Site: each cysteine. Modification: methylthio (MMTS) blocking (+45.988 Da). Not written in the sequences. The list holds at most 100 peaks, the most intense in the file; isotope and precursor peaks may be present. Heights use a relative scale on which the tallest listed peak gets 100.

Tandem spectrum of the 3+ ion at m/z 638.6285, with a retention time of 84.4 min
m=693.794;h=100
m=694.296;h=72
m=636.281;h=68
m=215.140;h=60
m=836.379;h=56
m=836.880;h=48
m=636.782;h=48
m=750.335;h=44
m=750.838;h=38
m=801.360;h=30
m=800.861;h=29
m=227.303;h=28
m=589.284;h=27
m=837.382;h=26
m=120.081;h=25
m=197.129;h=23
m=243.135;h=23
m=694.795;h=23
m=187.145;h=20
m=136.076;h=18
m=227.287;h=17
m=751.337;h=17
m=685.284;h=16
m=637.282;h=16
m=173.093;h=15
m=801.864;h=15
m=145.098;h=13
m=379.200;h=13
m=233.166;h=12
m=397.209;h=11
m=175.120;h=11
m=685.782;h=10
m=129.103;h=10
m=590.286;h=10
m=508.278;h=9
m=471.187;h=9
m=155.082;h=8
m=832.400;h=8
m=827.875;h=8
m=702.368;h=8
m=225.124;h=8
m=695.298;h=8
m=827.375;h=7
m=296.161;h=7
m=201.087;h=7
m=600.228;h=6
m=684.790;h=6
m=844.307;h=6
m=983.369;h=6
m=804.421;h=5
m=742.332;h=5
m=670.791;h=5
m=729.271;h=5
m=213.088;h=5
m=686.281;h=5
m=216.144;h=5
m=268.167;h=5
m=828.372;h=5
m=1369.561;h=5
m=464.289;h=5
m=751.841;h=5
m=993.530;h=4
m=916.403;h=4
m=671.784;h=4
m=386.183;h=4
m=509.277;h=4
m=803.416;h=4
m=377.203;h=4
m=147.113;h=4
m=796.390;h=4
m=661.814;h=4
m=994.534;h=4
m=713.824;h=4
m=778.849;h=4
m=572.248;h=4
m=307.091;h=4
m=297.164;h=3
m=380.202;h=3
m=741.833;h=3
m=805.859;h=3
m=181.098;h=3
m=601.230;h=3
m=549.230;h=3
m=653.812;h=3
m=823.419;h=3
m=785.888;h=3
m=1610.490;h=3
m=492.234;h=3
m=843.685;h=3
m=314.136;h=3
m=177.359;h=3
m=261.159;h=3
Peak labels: 175.120 -> y1 +R | 471.187 -> y3 +FC | 600.228 -> y4 +E | 729.271 -> y5 +E | 844.307 -> y6 +D | 636.281 -> y10²⁺ | 693.794 -> y11²⁺ +N(+0.98) | 750.335 -> y12²⁺ +L | 800.861 -> y13²⁺ +T | 836.379 -> y14²⁺ +A | 243.135 -> b2 +EL | 307.091 -> y2-NH3 | 983.369 -> y7-NH3 | 1369.561 -> y11-NH3 | 684.790 -> y11-H2O²⁺ | 685.284 -> y11-NH3²⁺ | 827.375 -> y14-H2O²⁺ | 225.124 -> b2-H2O | 296.161 -> b3-H2O | 397.209 -> b4-H2O | 215.140 -> a2 | 145.098 -> int(AT-CO) | 155.082 -> int(AT-H2O) | 173.093 -> int(AT) | 120.081 -> Imm-F | 216.144 -> a2 M+1 | 601.230 -> y4 M+1 | 636.782 -> y10²⁺ M+1 | 637.282 -> y10²⁺ M+2 | 685.782 -> y11-NH3²⁺ M+1 | 686.281 -> y11-NH3²⁺ M+2 | 694.296 -> y11²⁺ M+1 | 694.795 -> y11²⁺ M+2 | 695.298 -> y11²⁺ M+3 | 750.838 -> y12²⁺ M+1 | 751.337 -> y12²⁺ M+2 | 751.841 -> y12²⁺ M+3 | 801.360 -> y13²⁺ M+1 | 801.864 -> y13²⁺ M+2 | 827.875 -> y14-H2O²⁺ M+1 | 828.372 -> y14-H2O²⁺ M+2 | 836.880 -> y14²⁺ M+1 | 837.382 -> y14²⁺ M+2
Plausible peptides: {"ELATLN(+0.98)GTIRDEEFCR": "99%"}
Chemical formula: C79H128N22O29S2
Calculated monoisotopic mass: 1912.8659 Da
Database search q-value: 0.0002
Order taken from the database: E1-L2, G7-R10, F14-C15

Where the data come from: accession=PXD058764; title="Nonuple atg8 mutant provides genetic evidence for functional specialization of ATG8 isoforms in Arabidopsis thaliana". The sample comes from Arabidopsis thaliana. Sample details: strain: Col-0; material: seedlings, 7-day-old; extract: streptavidin pull-down of biotinylated proteins, on-bead trypsin digest. The protein sample was treated with trypsin for digestion. Tandem mass spectra were obtained on Orbitrap Exploris 480 by means of HCD fragmentation.